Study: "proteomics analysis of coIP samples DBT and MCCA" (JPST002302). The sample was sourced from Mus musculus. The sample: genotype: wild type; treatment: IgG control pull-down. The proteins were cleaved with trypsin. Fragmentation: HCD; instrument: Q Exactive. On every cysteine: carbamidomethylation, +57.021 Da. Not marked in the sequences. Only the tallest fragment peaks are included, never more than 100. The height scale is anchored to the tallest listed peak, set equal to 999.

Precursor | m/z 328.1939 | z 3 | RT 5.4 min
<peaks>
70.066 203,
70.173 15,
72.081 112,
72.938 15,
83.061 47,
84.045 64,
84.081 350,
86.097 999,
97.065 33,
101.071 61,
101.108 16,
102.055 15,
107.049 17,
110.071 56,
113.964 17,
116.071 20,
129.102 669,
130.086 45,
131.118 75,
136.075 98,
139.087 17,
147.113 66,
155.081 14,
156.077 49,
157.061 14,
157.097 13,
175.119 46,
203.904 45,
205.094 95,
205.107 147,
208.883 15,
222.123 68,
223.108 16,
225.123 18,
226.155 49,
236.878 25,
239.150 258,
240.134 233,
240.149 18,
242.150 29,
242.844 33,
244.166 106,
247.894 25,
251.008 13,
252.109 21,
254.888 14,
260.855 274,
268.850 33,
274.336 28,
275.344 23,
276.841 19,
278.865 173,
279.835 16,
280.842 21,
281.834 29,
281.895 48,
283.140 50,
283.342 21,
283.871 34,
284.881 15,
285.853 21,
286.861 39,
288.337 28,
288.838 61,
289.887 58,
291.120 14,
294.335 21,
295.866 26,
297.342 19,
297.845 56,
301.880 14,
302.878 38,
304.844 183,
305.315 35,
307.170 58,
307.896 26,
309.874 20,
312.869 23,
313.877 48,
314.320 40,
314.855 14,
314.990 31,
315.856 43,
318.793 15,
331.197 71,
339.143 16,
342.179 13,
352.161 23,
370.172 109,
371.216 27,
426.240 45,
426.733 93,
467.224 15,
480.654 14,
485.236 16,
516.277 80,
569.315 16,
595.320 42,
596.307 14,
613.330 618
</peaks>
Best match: LQKPGQSPK [very strong]
Modifications: none; Elemental formula: C43H75N13O13; Calculated mass: 981.5607 Da; Bond coverage: 6 of 8; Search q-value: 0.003; Observed mass: 981.560 Da; Order not shown by the fragments: L1-Q2, G5-Q6
Peak identities: L/I immonium at 86.097; y1-H2O at 129.102; y6 at 613.330; K-NH3 immonium at 84.081; P immonium at 70.066; int. PGQS at 370.172; y2 at 244.166; y8-NH3^2 at 426.733; y5 at 516.277; y3 at 331.197; y1 at 147.113; Q-NH3 immonium at 84.045; Q immonium at 101.071; y6^2 at 307.170; int. PGQ at 283.140; y2-H2O at 226.155; y8-H2O^2 at 426.240; y1-NH3 at 130.086; y6-H2O at 595.320; b2 at 242.150; y7^2 at 371.216; b2-NH3 at 225.123; K immonium at 101.108; int. PGQSP at 467.224; y6-NH3 at 596.307; y3-H2O^2 at 157.097